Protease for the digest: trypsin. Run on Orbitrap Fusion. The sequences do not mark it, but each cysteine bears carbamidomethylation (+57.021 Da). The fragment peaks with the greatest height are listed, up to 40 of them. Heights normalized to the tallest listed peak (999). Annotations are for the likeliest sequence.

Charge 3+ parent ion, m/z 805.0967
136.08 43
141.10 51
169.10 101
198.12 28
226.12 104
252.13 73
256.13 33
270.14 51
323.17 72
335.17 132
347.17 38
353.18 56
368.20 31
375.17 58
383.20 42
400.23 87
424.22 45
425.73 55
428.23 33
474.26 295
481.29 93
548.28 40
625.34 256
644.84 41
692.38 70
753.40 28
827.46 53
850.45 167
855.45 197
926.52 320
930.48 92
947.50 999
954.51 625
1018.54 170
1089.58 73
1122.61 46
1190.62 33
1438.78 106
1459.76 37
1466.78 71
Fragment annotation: Imm-Y = 136.08, PA-CO internal = 141.10, PA internal = 169.10, QP-CO internal = 198.12, QP internal = 226.12, PAT-H2O internal = 252.13, PAT internal = 270.14, PPQ internal = 323.17, PGGY internal = 375.17, y3-NH3 = 383.20, y3 = 400.23, y7²⁺ = 425.73, b8²⁺ = 428.23, y8²⁺ = 474.26, b4 = 481.29, PPQPQ internal = 548.28, y5 = 625.34, b7 = 692.38, y6 = 753.40, a8 = 827.46, y7 = 850.45, b8 = 855.45, a9 = 926.52, y8-NH3 = 930.48, y8 = 947.50, b9 = 954.51, y9 = 1018.54, y10 = 1089.58, b11 = 1122.61, y11 = 1190.62, a15 = 1438.78, y14 = 1459.76, b15 = 1466.78
Interpretation: RQPVPGGYVPATTAAPPQPQPQR
Reliability: 99%
Molecular formula: C107H169N33O31 | Monoisotopic mass: 2412.2662 Da | Mass error: +0.8 ppm | Intensity explained: 92% | Bonds covered: 13 of 22 | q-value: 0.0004 | Order not shown by the fragments: R1-V4, P5-G7, P10-A11, P19-Q20, P21-R23